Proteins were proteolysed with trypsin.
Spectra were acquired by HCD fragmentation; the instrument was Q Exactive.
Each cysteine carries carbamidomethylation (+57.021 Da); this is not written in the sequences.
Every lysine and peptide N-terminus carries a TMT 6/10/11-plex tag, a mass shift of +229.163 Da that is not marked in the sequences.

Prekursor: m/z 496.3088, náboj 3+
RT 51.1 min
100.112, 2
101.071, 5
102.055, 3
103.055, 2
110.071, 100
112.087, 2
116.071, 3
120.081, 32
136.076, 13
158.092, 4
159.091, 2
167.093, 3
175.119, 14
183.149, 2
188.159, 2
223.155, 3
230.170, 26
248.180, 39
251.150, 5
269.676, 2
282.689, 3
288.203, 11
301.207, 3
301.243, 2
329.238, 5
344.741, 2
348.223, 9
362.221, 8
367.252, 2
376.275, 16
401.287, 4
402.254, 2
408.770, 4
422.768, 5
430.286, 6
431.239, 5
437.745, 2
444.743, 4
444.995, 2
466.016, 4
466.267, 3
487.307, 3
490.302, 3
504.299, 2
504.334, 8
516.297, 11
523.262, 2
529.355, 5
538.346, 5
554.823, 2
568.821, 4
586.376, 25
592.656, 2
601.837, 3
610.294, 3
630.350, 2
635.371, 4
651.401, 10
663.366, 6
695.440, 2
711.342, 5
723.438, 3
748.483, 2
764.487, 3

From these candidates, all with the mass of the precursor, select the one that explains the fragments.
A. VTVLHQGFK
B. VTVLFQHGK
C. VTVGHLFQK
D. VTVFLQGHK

Best fit: C

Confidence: 99%
Peak identities: 101.07 imm Q; 110.07 imm H; 120.08 imm F; 223.16 int(HL-CO); 230.17 tag ion; 251.15 int(HL); 301.24 a1; 329.24 b1; 362.22 b5(2+); 376.28 y1; 430.29 b2; 487.31 y2-NH3; 490.30 p-H2O(3+); 504.33 y2; 529.36 b3; 586.38 b4; 651.40 y3; 695.44 a5; 723.44 b5; 764.49 y4